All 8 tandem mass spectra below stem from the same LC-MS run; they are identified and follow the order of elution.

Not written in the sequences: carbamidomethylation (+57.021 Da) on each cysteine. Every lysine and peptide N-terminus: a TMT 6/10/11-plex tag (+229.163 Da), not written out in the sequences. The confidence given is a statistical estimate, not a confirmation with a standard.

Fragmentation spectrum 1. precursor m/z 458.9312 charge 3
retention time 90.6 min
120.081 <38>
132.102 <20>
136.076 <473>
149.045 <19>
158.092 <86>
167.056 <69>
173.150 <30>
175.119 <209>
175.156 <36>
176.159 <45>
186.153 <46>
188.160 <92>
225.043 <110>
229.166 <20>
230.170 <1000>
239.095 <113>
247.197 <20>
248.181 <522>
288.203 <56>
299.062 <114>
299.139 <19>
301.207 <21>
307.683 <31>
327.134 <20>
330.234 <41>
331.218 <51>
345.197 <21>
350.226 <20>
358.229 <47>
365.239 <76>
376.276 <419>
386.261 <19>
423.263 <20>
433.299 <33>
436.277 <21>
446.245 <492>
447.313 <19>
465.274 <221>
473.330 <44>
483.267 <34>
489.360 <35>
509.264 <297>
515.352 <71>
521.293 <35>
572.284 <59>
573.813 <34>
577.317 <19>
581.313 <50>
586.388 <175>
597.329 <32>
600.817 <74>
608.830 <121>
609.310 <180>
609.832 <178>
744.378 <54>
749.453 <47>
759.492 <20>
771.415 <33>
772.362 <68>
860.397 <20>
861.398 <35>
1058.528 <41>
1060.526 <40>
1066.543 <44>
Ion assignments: 376.276 = y1, 465.274 = y5^2, 331.218 = b1, 446.245 = b2, 609.310 = b3, 515.352 = y2-NH3, 586.388 = y3-NH3, 749.453 = y4-NH3, 581.313 = a3, 136.076 = imm. Y, 230.170 = intact tag
Possible sequences:
1. TDYYARK [fairly confident]
Explained intensity: 49% | Backbone bonds with an ion: 4 of 6

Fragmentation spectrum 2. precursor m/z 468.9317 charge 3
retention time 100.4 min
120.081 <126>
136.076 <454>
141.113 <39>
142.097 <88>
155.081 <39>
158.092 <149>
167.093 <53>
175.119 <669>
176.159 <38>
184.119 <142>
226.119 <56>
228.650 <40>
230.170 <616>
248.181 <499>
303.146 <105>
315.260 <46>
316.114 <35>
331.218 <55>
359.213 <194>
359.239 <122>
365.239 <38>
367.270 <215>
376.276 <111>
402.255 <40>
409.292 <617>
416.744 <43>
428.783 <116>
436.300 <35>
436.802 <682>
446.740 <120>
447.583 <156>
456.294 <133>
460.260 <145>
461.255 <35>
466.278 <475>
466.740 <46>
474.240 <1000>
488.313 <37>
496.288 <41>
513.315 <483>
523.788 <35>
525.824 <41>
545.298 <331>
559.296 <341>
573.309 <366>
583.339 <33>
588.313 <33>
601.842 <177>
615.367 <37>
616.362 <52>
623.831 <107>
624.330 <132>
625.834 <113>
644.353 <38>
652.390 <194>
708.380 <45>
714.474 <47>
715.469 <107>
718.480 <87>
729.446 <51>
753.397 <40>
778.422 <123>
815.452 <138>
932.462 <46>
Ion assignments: 175.119 = y1, 359.239 = y3, 456.294 = y4, 228.650 = y4^2, 513.315 = y5, 416.744 = y7^2, 466.278 = y8^2, 523.788 = y9^2, 359.213 = b1, 474.240 = b2, 573.309 = b3, 446.740 = b5^2, 559.296 = b8^2, 158.092 = y1-NH3, 496.288 = y5-NH3, 652.390 = y6-NH3, 815.452 = y7-NH3, 932.462 = b6-NH3, 466.740 = b6-NH3^2, 331.218 = a1, 155.081 = GP internal, 226.119 = GPA internal, 136.076 = imm. Y, 230.170 = intact tag
Possible sequences:
1. EDVYRGPAIR [confident]
Explained intensity: 54% | Backbone bonds with an ion: 8 of 9

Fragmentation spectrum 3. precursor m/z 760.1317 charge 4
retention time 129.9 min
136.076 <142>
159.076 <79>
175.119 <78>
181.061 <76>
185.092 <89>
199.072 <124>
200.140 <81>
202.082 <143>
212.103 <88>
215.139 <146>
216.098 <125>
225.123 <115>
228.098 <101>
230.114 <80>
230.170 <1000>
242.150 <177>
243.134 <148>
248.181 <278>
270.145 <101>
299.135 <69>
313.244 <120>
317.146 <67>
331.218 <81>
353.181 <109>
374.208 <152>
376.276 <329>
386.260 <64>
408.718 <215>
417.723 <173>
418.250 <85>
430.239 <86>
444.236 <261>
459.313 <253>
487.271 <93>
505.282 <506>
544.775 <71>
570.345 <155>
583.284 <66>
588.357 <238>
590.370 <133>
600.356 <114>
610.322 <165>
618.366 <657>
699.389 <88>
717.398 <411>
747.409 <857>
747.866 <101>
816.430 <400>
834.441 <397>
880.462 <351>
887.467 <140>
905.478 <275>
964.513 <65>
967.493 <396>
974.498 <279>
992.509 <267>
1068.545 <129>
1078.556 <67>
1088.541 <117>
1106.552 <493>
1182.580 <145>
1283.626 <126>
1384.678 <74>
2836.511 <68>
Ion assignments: 376.276 = y1, 331.218 = b1, 418.250 = b2, 505.282 = b3, 618.366 = b4, 747.409 = b5, 834.441 = b6, 905.478 = b7, 992.509 = b8, 1106.552 = b9, 459.313 = y2-CH4SO, 588.357 = y3-CH4SO, 717.398 = y4-CH4SO, 880.462 = y5-CH4SO, 967.493 = y6-CH4SO, 1068.545 = y7-CH4SO, 1182.580 = y8-CH4SO, 1283.626 = y9-CH4SO, 1384.678 = y10-CH4SO, 487.271 = b3-H2O, 600.356 = b4-H2O, 816.430 = b6-H2O, 887.467 = b7-H2O, 974.498 = b8-H2O, 1088.541 = b9-H2O, 590.370 = a4, 964.513 = a8, 1078.556 = a9, 159.076 = SA internal, 202.082 = SN internal, 212.103 = QT-H2O internal, 215.139 = LE-CO internal, 216.098 = TN internal, 225.123 = LE-H2O internal, 230.114 = QT internal, 242.150 = LQ internal, 243.134 = LE internal, 299.135 = TTN-H2O internal, 317.146 = TTN internal, 136.076 = imm. Y, 230.170 = intact tag
Possible sequences:
1. TSSLESASNIELQTTNTSYEEM[Oxidation]K [fairly confident]
Explained intensity: 78% | Backbone bonds with an ion: 10 of 22

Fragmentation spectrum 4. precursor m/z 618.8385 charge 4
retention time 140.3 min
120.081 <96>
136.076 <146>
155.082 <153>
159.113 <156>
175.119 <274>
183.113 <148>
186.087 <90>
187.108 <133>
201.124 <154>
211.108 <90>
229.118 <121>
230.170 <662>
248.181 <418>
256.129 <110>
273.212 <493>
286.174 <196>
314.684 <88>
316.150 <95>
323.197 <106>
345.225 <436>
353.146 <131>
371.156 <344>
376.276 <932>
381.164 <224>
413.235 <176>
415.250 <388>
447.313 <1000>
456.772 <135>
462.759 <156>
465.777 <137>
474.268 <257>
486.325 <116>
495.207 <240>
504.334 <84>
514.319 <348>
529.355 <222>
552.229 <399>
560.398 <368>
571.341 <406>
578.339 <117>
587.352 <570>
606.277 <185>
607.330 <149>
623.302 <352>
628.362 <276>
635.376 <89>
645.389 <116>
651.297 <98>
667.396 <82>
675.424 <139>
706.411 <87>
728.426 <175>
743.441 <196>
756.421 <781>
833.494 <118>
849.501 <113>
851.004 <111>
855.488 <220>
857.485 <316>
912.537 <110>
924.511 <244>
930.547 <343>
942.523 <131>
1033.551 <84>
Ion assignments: 376.276 = y1, 447.313 = y2, 560.398 = y3, 675.424 = y4, 833.494 = y6, 930.547 = y7, 465.777 = y7^2, 415.250 = b2, 514.319 = b3, 571.341 = b4, 628.362 = b5, 756.421 = b6, 855.488 = b7, 942.523 = b8, 912.537 = y7-H2O, 456.772 = y7-H2O^2, 924.511 = b8-H2O, 486.325 = a3, 728.426 = a6, 155.082 = PG internal, 159.113 = VS-CO internal, 186.087 = GQ internal, 187.108 = VS internal, 201.124 = VE-CO internal, 211.108 = VE-H2O internal, 229.118 = VE internal, 256.129 = SAP internal, 286.174 = VSV internal, 316.150 = SVE internal, 371.156 = DSAP internal, 230.170 = intact tag
Possible sequences:
1. GQVGGQVSVEVDSAPGTDLAK [confident]
Explained intensity: 56% | Backbone bonds with an ion: 13 of 20

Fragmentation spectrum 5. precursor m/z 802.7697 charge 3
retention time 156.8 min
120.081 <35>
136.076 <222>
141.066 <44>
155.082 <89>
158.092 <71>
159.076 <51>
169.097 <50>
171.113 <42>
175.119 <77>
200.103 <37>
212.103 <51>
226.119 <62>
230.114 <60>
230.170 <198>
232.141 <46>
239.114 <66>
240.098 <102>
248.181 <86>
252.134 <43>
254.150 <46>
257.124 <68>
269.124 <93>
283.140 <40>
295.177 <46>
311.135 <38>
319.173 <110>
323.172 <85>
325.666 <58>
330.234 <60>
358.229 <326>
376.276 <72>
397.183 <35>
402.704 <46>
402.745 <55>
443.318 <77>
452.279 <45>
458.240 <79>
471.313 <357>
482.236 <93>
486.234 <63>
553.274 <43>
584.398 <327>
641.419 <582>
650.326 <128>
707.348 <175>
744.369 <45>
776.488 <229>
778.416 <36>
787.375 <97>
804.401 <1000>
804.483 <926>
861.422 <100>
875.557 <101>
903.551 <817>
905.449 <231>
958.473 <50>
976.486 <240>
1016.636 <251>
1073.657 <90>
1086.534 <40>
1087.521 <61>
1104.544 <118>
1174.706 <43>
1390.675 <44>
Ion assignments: 175.119 = y1, 232.141 = y2, 319.173 = y3, 482.236 = y4, 553.274 = y5, 650.326 = y6, 325.666 = y6^2, 707.348 = y7, 804.401 = y8, 402.704 = y8^2, 905.449 = y9, 976.486 = y10, 1104.544 = y11, 1390.675 = y14, 358.229 = b1, 471.313 = b2, 584.398 = b3, 641.419 = b4, 804.483 = b5, 903.551 = b6, 1016.636 = b7, 1073.657 = b8, 1174.706 = b9, 158.092 = y1-NH3, 787.375 = y8-NH3, 958.473 = y10-H2O, 1086.534 = y11-H2O, 1087.521 = y11-NH3, 330.234 = a1, 443.318 = a2, 776.488 = a5, 875.557 = a6, 141.066 = GT-H2O internal, 155.082 = PG internal, 159.076 = GT internal, 169.097 = PA internal, 171.113 = IG internal, 200.103 = QA internal, 212.103 = TQ-H2O internal, 226.119 = GPA internal, 230.114 = TQ internal, 252.134 = PGP internal, 257.124 = QQ internal, 323.172 = PGPA internal, 486.234 = PGPAY internal, 136.076 = imm. Y, 230.170 = intact tag
Possible sequences:
1. QIIGYVIGTQQATPGPAYSGR [confident]
Explained intensity: 89% | Backbone bonds with an ion: 20 of 20

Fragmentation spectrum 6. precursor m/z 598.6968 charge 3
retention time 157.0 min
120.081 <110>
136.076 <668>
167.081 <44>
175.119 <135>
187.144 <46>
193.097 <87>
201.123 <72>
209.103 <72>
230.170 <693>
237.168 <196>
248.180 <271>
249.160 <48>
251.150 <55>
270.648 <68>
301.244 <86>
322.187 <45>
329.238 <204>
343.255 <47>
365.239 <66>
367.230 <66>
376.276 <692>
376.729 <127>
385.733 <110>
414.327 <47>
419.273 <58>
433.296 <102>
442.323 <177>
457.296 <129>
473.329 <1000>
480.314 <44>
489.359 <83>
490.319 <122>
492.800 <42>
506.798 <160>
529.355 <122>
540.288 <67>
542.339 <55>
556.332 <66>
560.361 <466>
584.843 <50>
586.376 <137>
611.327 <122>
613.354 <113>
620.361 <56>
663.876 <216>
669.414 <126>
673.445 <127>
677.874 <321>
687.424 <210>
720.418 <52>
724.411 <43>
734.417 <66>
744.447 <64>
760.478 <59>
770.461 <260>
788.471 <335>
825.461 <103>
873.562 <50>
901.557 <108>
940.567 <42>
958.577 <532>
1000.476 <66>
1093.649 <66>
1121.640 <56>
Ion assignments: 376.276 = y1, 473.329 = y2, 237.168 = y2^2, 560.361 = y3, 673.445 = y4, 329.238 = b1, 442.323 = b2, 529.355 = b3, 586.376 = b4, 687.424 = b5, 788.471 = b6, 901.557 = b7, 958.577 = b8, 1121.640 = b9, 669.414 = b5-H2O, 770.461 = b6-H2O, 940.567 = b8-H2O, 301.244 = a1, 414.327 = a2, 760.478 = a6, 873.562 = a7, 1093.649 = a9, 201.123 = IS internal, 136.076 = imm. Y, 230.170 = intact tag
Possible sequences:
1. VISGTTLGYLSPK [confident]
Explained intensity: 64% | Backbone bonds with an ion: 12 of 12

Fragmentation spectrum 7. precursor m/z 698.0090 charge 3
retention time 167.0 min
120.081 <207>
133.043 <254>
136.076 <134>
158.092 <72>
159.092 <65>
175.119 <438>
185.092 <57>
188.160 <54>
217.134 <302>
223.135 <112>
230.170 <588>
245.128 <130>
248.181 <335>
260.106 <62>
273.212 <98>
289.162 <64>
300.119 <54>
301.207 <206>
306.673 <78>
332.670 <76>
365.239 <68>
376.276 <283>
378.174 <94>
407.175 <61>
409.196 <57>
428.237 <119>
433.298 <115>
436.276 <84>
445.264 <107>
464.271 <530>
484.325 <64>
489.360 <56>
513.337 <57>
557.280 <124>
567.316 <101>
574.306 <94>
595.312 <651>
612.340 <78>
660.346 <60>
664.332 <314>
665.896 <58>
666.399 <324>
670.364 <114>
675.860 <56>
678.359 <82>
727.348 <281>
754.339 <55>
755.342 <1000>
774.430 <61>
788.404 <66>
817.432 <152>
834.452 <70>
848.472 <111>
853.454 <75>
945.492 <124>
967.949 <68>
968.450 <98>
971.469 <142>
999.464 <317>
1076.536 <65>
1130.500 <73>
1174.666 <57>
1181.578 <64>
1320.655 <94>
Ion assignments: 175.119 = y1, 445.264 = y4, 223.135 = y4^2, 574.306 = y5, 834.452 = y7, 301.207 = b1, 464.271 = b2, 595.312 = b3, 755.342 = b4, 999.464 = b6, 1130.500 = b7, 158.092 = y1-NH3, 428.237 = y4-NH3, 557.280 = y5-NH3, 670.364 = y6-NH3, 817.432 = y7-NH3, 945.492 = y8-NH3, 1076.536 = y9-NH3, 1320.655 = y11-NH3, 273.212 = a1, 436.276 = a2, 567.316 = a3, 727.348 = a4, 971.469 = a6, 217.134 = PF-CO internal, 245.128 = PF internal, 260.106 = MQ internal, 407.175 = FMQ internal, 120.081 = imm. F, 133.043 = imm. C(cam), 136.076 = imm. Y, 230.170 = intact tag
Possible sequences:
1. AYMCPFMQFIEGGRR [confident]
Explained intensity: 68% | Backbone bonds with an ion: 10 of 14

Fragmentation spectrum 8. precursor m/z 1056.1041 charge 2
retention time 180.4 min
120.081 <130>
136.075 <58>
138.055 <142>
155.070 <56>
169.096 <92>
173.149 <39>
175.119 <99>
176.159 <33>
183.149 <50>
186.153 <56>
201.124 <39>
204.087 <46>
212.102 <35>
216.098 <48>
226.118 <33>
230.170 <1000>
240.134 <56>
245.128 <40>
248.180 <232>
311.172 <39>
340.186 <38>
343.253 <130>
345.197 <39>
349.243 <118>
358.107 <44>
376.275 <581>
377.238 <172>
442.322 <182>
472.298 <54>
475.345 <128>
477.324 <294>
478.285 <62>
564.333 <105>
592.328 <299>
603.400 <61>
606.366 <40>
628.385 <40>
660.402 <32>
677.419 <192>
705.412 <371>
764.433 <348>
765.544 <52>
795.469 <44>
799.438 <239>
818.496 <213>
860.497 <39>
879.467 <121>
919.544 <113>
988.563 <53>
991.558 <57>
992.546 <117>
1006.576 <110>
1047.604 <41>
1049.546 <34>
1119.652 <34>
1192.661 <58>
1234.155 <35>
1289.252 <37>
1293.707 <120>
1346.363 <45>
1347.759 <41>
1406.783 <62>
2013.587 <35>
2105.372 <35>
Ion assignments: 376.275 = y1, 477.324 = y2, 606.366 = y3, 764.433 = y5, 879.467 = y6, 992.546 = y7, 1192.661 = y9, 1293.707 = y10, 1406.783 = y11, 377.238 = b1, 478.285 = b2, 592.328 = b3, 705.412 = b4, 818.496 = b5, 919.544 = b6, 1006.576 = b7, 1119.652 = b8, 1347.759 = b10, 988.563 = b7-H2O, 349.243 = a1, 564.333 = a3, 677.419 = a4, 201.124 = SI internal, 216.098 = TN internal, 120.081 = imm. F, 230.170 = intact tag
Possible sequences:
1. FTNLLTSILDSAETK [confident]
Explained intensity: 66% | Backbone bonds with an ion: 13 of 14

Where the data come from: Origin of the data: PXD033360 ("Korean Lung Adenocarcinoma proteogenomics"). Sample: Homo sapiens. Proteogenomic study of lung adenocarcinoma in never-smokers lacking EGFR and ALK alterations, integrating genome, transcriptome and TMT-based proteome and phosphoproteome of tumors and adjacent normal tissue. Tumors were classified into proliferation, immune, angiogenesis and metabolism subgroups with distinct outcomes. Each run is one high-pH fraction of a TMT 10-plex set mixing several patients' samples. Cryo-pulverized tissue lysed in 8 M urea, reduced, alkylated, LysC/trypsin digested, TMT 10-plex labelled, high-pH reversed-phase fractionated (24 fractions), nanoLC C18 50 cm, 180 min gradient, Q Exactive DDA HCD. Sample conditions: material: lung tissue; clinical group: never-smoker lung adenocarcinoma without EGFR or ALK alteration; extract: tryptic peptides, high-pH reversed-phase fraction, global proteome; fraction: 1. Proteins were proteolysed with trypsin. Acquisition: HCD on Q Exactive.